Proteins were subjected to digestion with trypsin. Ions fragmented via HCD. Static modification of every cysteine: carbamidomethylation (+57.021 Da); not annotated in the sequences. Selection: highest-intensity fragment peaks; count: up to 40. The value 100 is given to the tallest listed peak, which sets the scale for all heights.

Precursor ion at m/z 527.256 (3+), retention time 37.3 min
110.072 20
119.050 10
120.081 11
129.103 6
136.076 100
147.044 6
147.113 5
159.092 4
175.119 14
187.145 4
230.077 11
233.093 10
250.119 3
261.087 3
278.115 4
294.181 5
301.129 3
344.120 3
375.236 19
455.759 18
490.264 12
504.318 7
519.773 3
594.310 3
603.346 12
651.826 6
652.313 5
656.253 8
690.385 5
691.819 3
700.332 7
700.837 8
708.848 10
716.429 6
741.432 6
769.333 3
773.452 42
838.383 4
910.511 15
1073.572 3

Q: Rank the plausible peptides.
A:
1. YNDNYHGLIDTVR | confident, 99%

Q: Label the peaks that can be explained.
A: 110.07 (imm H); 136.08 (imm Y); 175.12 (y1); 230.08 (int. ND); 250.12 (a2); 261.09 (b2-NH3); 278.12 (b2); 301.13 (int. YH); 344.12 (int. NDN); 375.24 (y3); 455.76 (y8(2+)); 490.26 (y4); 594.31 (y10(2+)); 603.35 (y5); 651.83 (y11(2+)); 700.33 (y12-NH3(2+)); 700.84 (y12-NH3(2+) iso1); 708.85 (y12(2+)); 716.43 (y6); 773.45 (y7); 910.51 (y8); 1073.57 (y9)

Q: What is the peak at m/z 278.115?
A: m/z 278.115 is labelled b2, which refers to the first 2 residues (YN), charge 1+.

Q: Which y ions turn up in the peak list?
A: y1, y3, y4, y5, y6, y7, y8, y9, y10, y11 and y12.

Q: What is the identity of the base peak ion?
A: m/z 136.076 is labelled imm Y, which refers to the immonium ion of tyrosine.

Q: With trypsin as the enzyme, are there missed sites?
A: No.